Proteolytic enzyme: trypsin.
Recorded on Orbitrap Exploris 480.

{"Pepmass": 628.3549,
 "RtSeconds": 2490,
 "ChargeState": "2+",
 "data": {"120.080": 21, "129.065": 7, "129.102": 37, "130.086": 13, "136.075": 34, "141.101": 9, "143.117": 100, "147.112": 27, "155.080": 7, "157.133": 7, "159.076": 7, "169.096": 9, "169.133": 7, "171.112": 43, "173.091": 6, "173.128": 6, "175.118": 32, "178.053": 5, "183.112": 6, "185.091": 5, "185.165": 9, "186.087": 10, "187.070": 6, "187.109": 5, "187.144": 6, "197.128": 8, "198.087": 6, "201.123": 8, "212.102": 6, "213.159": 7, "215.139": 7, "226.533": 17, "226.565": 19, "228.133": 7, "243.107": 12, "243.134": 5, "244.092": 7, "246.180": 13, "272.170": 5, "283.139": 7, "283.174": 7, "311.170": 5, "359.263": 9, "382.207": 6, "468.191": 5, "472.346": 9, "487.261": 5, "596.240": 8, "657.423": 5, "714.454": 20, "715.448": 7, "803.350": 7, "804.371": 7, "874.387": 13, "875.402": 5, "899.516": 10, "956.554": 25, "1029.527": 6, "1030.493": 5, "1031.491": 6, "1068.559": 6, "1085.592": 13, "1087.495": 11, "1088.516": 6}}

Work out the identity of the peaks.
- y1-H2O, 129.102
- y1-NH3, 130.086
- a2, 143.117
- y1, 147.112
- b2, 171.112
- internal GGQ, 243.107
- internal EGG, 244.092
- y2, 246.180
- y3, 359.263
- y4, 472.346
- y6, 657.423
- y7, 714.454
- y9, 899.516
- y10, 956.554
- y11-NH3, 1068.559
- y11, 1085.592

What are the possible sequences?
1) GIEGGQGNALLVK (confident, 99%)